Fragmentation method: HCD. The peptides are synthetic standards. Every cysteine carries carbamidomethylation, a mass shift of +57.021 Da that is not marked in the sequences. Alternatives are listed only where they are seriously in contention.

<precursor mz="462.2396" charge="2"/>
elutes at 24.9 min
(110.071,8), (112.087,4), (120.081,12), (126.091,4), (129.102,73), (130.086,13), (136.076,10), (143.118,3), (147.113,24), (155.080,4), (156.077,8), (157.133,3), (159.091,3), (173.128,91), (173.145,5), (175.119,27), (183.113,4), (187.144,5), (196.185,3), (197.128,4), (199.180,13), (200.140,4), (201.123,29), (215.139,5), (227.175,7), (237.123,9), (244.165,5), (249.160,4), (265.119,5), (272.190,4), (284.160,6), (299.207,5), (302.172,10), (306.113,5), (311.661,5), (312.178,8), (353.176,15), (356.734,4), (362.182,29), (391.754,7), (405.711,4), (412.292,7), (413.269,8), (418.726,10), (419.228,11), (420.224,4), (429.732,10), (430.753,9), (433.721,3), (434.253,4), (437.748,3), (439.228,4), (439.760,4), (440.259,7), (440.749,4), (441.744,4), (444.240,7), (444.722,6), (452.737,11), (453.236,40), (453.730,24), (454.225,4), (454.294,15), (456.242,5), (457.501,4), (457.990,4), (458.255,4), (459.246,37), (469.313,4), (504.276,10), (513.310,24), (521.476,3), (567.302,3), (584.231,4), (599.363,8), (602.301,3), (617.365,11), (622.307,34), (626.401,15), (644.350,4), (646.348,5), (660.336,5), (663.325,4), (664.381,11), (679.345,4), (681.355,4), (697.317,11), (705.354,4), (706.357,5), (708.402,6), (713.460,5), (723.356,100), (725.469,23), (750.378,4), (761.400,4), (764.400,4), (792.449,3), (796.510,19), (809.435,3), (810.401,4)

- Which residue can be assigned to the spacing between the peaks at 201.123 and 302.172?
  Here the gap is 101.049, a match for threonine (T) with its residue mass of 101.048.

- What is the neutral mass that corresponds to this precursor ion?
  From (m/z − 1.00728) × 2 we get 922.465 Da.

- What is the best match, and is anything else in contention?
  SLTYFHR, very strong

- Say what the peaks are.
  110.071 = Imm-H; 112.087 = Imm-R-NH3; 120.081 = Imm-F; 136.076 = Imm-Y; 173.128 = a2; 175.119 = y1; 183.113 = b2-H2O; 187.144 = int. LT-CO; 197.128 = int. LT-H2O; 201.123 = b2; 215.139 = int. LT; 237.123 = int. TY-CO; 265.119 = int. TY; 284.160 = b3-H2O; 302.172 = b3; 311.661 = y4++; 312.178 = y2; 353.176 = y5-H2O++; 362.182 = y5++; 418.726 = y6++; 453.236 = precursor-H2O++; 453.730 = precursor-NH3++; 459.246 = y3; 622.307 = y4; 705.354 = y5-H2O; 723.356 = y5